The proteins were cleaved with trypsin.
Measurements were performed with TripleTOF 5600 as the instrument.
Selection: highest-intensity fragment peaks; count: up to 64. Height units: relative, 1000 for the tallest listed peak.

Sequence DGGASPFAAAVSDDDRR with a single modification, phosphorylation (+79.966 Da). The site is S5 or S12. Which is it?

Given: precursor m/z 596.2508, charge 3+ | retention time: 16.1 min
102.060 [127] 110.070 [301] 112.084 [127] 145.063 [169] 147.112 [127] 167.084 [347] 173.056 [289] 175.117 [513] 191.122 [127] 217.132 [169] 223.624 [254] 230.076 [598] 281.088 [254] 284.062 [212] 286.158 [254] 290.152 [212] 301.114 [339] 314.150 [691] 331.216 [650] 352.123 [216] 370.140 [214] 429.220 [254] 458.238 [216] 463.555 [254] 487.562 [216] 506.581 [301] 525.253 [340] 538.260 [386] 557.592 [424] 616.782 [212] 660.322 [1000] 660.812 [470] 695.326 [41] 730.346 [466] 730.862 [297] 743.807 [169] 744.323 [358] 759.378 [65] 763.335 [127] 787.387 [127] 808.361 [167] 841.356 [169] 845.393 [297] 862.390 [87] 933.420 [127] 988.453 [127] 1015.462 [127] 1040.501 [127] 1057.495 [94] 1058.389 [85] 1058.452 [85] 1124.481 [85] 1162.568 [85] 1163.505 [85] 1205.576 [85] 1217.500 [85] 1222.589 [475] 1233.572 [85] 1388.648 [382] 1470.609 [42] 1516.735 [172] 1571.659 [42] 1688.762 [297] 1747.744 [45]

Assigned site S5: DGGAS(ph)PFAAAVSDDDRR. y10++ at 538.260, y12++ at 660.322 and y11 at 1222.589: consistent with S5, not with S12.

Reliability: confident
Assignments:
a2: 145.063
b2: 173.056
y1: 175.117
y3++: 223.624
b3: 230.076
b4: 301.114
y2: 331.216
b5-H3PO4: 370.140
y3-NH3: 429.220
int(PFAAA): 458.238
y10++: 538.260
y12++: 660.322
y14-H3PO4++: 730.346
y13++: 743.807
y6: 763.335
y7: 862.390
y8: 933.420
y10-H2O: 1057.495
y11-NH3: 1205.576
y11: 1222.589
y13-H3PO4: 1388.648
y15-H3PO4: 1516.735